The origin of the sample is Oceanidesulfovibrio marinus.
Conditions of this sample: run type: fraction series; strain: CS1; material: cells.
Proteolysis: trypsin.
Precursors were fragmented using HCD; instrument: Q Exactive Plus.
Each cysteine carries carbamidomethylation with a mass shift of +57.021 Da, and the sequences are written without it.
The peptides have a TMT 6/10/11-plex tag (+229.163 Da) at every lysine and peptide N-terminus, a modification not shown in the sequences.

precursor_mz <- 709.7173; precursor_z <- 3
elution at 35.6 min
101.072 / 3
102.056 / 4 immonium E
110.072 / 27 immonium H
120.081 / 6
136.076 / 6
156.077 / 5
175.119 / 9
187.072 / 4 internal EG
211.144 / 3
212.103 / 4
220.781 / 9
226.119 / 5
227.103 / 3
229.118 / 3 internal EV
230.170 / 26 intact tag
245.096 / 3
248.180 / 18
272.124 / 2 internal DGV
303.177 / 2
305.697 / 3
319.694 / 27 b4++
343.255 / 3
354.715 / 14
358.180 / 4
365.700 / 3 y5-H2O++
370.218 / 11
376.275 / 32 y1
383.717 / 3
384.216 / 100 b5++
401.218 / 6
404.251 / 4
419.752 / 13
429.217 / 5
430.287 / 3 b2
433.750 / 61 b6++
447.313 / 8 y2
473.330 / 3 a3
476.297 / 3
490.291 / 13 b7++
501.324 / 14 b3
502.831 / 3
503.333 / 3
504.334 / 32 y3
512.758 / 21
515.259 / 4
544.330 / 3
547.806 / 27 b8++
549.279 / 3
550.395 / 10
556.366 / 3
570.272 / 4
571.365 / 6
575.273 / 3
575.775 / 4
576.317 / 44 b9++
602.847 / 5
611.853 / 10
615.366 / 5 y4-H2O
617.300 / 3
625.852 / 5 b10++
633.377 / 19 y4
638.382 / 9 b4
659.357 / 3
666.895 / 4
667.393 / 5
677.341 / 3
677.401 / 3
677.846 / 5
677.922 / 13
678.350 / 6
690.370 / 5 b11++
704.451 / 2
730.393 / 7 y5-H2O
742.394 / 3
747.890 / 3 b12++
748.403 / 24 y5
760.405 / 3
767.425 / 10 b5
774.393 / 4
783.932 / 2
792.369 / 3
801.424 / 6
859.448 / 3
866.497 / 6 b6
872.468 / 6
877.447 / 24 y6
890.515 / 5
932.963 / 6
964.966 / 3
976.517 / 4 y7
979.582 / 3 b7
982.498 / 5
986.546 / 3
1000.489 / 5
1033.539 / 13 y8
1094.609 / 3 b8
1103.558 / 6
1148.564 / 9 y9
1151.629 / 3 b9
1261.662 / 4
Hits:
- SLAHEVLDGVEDEGAK, almost certain, 99%
Formula: C86[13C]8H153N21[15N]2O32
Theoretical neutral mass: 2126.1261 Da
Matched intensity: 63%
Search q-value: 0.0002
Protein: Type I-C CRISPR-associated protein Cas8c/Csd1 (cas8c, A0ABX6NI11)
Residues: 118-133
Species: Oceanidesulfovibrio marinus
Neutral mass: 2126.130 Da